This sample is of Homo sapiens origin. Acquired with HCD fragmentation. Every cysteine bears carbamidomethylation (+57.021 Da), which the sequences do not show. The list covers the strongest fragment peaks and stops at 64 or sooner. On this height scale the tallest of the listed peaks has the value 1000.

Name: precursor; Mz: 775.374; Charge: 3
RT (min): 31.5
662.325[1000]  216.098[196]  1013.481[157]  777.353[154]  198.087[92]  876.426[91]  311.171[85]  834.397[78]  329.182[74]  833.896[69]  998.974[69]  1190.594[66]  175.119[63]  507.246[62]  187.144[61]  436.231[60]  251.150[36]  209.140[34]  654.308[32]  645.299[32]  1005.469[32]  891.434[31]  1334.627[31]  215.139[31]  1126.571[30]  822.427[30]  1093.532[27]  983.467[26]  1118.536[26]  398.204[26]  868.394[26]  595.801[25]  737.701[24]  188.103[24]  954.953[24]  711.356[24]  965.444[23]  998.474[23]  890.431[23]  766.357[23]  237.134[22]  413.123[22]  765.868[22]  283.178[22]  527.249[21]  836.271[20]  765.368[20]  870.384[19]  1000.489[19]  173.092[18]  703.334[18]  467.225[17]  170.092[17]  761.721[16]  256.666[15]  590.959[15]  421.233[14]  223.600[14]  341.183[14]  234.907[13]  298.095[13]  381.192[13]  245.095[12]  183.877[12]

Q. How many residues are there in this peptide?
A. Length: 19 residues.

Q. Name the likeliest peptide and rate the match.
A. (carb)-ATLSELHCDKLHVDPENFR
Confidence in the match: 99%

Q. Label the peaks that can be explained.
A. y1 = 175.119, TL-CO internal = 187.144, a2 = 188.103, b2-H2O = 198.087, HV-CO internal = 209.140, TL internal = 215.139, b2 = 216.098, HV internal = 237.134, LH internal = 251.150, HC internal = 298.095, b3-H2O = 311.171, b3 = 329.182, b7²⁺ = 398.204, HCD internal = 413.123, y3 = 436.231, SELH internal = 467.225, y8²⁺ = 507.246, b5-H2O = 527.249, y5-NH3 = 645.299, y5 = 662.325, y12²⁺ = 765.368, b13-NH3²⁺ = 765.868, y6 = 777.353, y13²⁺ = 833.896, y13²⁺+i = 834.397, y7 = 876.426, y14²⁺ = 890.431, y15²⁺ = 954.953, y16²⁺ = 998.474, y8 = 1013.481, y9 = 1126.571

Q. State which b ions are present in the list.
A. b2, b3 and b7.